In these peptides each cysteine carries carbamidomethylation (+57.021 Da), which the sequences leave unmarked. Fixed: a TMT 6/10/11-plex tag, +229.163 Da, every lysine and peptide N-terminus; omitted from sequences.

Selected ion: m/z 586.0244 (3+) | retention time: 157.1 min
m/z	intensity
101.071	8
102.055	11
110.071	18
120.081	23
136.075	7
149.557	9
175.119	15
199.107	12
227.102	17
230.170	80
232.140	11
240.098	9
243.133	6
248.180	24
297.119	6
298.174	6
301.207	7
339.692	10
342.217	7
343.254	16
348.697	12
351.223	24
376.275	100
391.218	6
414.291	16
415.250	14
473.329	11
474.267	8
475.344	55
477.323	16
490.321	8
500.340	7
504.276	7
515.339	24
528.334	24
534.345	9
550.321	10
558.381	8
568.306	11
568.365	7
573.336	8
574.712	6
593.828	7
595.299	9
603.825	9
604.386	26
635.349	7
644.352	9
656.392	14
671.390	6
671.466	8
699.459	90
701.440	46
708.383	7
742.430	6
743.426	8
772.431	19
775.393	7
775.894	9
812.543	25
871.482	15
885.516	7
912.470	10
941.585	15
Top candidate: LATALLENPEVK (0.99)
Modified residues: only the fixed ones; Formula: C74[13C]8H140N16[15N]2O23; Precursor mass error: -1.9 ppm; Explained intensity: 56%; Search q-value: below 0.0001; Order taken from the database: A4-L5
Labelled peaks:
m/z 102.055: immonium E
m/z 199.107: internal PE-28
m/z 227.102: internal PE
m/z 230.170: intact tag
m/z 243.133: internal LE
m/z 342.217: y4-18^2
m/z 343.254: b1
m/z 351.223: y4^2
m/z 376.275: y1
m/z 414.291: b2
m/z 475.344: y2
m/z 515.339: b3
m/z 568.365: b4-18
m/z 604.386: y3
m/z 671.466: a5
m/z 699.459: b5
m/z 701.440: y4
m/z 812.543: b6
m/z 941.585: b7

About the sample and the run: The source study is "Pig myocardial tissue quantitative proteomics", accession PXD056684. The specimen is from Sus scrofa domesticus. Sample details: strain: Large White; material: myocardial tissue. Enzyme: trypsin. For these measurements the instrument was Orbitrap Fusion and fragmentation was done by HCD.